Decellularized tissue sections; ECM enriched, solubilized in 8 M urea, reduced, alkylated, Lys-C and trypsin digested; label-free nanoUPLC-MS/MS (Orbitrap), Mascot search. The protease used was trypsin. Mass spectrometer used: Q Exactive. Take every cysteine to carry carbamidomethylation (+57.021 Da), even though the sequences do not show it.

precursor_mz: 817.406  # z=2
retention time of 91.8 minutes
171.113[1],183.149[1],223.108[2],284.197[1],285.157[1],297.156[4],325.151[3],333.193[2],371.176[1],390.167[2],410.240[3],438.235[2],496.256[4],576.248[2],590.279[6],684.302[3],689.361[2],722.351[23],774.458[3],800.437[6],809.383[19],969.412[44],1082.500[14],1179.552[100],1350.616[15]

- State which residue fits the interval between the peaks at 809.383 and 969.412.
  A difference of 160.029 is observed; it matches cysteine (C) with carbamidomethylation, residue mass 160.031.

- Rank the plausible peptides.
  GLLGNPICSPEYWK
Match probability: 0.99

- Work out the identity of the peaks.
  b2 = 171.11 | b3 = 284.20 | internal LGN = 285.16 | y2 = 333.19 | internal PIC = 371.18 | internal PEY = 390.17 | b5-NH3 = 438.24 | y3 = 496.26 | internal PEYW = 576.25 | y9^2 = 590.28 | internal PICSPE = 684.30 | y5 = 722.35 | y6 = 809.38 | y7 = 969.41 | y8 = 1082.50 | y9 = 1179.55 | y11 = 1350.62

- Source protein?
  Prostaglandin G/H synthase 1 (PTGS1, P23219), residues 532 to 545.

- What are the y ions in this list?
  y2, y3, y5, y6, y7, y8, y9 and y11.